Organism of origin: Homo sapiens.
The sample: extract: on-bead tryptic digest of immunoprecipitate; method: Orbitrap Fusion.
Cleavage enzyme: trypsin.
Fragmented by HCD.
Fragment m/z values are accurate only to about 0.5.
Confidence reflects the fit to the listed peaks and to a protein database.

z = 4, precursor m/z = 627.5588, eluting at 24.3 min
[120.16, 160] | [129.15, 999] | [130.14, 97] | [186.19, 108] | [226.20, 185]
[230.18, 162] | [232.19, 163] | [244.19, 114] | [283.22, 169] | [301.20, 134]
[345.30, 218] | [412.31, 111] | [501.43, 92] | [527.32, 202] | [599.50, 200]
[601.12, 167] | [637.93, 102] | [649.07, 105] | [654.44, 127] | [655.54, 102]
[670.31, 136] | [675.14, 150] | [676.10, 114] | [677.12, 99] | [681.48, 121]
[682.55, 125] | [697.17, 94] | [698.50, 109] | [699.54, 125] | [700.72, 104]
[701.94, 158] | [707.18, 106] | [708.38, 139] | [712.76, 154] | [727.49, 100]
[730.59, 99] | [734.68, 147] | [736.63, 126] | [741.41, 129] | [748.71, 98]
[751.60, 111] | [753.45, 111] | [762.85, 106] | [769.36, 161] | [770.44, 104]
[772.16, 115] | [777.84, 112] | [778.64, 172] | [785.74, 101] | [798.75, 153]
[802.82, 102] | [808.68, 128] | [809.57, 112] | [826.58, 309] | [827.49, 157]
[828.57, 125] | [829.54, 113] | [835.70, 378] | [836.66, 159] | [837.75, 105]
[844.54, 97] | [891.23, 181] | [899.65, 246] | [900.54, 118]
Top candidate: TQASSSFQDSSQPAGKAEGIREPK at M+1
Certainty: 0.60
Next best: TQASSSFQDSSQ[+0.9840]PAGKAEGIREPK (prob. 0.10); TQASSSFQ[+0.9840]DSSQPAGKAEGIREPK (prob. 0.10); other (prob. 0.20)
Protein: 28S rRNA (cytosine(4447)-C(5))-methyltransferase (NOP2, P46087)
Protein positions: 670-693
Fragment ions for the first candidate:
120.16: imm(F)
129.15: y(1)-H2O
226.20: y(2)-H2O
230.18: b(2)
244.19: y(2)
301.20: b(3)
699.54: y(6)
734.68: y(14)^2
777.84: y(15)^2
826.58: y(16)-H2O^2
835.70: y(16)^2
899.65: y(17)^2 or y(8)